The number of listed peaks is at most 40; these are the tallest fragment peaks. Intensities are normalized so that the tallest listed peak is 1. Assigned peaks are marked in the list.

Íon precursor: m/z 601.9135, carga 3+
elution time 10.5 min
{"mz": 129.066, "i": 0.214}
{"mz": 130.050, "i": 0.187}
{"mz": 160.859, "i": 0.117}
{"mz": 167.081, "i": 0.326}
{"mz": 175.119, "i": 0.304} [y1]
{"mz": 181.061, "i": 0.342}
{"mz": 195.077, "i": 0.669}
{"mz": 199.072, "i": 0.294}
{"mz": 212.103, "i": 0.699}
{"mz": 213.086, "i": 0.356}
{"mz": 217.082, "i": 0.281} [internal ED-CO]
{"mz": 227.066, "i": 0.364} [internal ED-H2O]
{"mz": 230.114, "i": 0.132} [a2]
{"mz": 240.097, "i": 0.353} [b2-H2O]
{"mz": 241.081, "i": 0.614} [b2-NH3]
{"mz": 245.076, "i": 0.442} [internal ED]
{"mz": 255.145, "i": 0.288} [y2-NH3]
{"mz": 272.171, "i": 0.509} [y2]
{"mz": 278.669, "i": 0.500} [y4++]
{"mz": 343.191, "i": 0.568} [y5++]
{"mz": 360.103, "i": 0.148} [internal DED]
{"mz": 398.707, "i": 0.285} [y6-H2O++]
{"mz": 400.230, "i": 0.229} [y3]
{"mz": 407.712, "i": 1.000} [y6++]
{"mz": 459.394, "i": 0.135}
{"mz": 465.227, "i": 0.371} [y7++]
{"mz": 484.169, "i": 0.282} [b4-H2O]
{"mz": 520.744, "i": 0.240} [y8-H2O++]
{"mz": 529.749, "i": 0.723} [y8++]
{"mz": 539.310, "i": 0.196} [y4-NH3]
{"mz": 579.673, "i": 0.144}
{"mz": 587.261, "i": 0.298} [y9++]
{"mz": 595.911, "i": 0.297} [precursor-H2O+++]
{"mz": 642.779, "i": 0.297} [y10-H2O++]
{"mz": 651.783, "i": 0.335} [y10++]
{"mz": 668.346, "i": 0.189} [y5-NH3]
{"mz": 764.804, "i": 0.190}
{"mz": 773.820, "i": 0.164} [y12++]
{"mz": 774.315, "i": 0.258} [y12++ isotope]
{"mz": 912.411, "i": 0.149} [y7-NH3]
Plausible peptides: {"QEEDEDEDEERQPR": "high, 99%"}
Mods: none; Elemental formula: C69H106N22O35; Monoisotopic mass: 1802.7191 Da; Error: -0.2 ppm; Intensity explained: 73%; Bond coverage: 11 of 13; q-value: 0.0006; Neutral mass: 1802.719 Da

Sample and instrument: Protease for the digest: trypsin. Peptide fragmentation: HCD.